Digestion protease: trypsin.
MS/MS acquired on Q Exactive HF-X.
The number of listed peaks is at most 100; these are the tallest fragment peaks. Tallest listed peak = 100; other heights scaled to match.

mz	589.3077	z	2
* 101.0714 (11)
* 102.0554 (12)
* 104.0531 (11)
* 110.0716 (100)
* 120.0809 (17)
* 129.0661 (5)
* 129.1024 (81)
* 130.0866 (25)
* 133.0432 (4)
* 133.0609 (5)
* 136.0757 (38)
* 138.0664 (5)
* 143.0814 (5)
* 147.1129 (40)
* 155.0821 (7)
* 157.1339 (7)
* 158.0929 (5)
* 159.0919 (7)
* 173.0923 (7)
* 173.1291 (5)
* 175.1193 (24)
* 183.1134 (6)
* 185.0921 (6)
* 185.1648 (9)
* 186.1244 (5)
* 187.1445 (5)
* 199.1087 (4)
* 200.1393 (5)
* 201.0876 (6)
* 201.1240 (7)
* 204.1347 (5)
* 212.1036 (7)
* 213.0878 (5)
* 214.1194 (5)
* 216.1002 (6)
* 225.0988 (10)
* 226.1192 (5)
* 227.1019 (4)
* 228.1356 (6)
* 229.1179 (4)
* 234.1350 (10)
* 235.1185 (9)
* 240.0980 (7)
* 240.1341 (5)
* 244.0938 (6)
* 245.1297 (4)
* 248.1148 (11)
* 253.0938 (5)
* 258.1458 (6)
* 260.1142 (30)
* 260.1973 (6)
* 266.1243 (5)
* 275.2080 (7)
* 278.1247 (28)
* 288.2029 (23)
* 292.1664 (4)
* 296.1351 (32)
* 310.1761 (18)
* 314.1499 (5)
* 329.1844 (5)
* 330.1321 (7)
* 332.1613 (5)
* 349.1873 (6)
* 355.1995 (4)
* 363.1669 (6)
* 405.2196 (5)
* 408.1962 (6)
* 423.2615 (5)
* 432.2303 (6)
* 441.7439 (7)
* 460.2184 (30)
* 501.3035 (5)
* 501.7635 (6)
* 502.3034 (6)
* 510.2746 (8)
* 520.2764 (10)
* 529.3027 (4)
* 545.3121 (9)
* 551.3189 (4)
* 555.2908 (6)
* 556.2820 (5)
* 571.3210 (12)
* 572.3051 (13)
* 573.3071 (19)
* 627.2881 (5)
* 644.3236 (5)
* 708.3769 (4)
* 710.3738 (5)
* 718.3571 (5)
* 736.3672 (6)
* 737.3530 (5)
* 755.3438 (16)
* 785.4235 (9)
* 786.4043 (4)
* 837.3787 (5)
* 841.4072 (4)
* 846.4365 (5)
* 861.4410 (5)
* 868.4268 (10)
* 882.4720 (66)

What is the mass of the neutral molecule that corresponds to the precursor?
With 1.00728 as the proton mass, (m/z − 1.00728) × 2 = 1176.601 Da.

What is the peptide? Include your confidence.
ASHPSFQLYK 90%

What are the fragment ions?
147.1129 [y1 +K] | 310.1761 [y2 +Y] | 423.2615 [y3 +L] | 551.3189 [y4 +Q] | 785.4235 [y6 +SF] | 882.4720 [y7 +P] | 441.7439 [y7^2] | 510.2746 [y8^2 +H] | 296.1351 [b3 +ASH] | 627.2881 [b6 +PSF] | 314.1499 [b6^2] | 755.3438 [b7 +Q] | 868.4268 [b8 +L] | 129.1024 [y1-H2O] | 130.0866 [y1-NH3] | 292.1664 [y2-H2O] | 501.7635 [y8-NH3^2] | 278.1247 [b3-H2O] | 332.1613 [int(PSF)] | 363.1669 [int(SFQ)] | 460.2184 [int(PSFQ)] | 573.3071 [int(PSFQL)] | 736.3672 [int(PSFQLY)] | 101.0714 [imm(Q)] | 110.0716 [imm(H)] | 120.0809 [imm(F)] | 136.0757 [imm(Y)]

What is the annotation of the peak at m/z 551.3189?
The identity of the m/z 551.3189 peak is y4: the last 4 residues (QLYK), charge 1+.

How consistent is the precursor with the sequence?
The calculated m/z comes out at 589.3037, for an error of +6.9 ppm.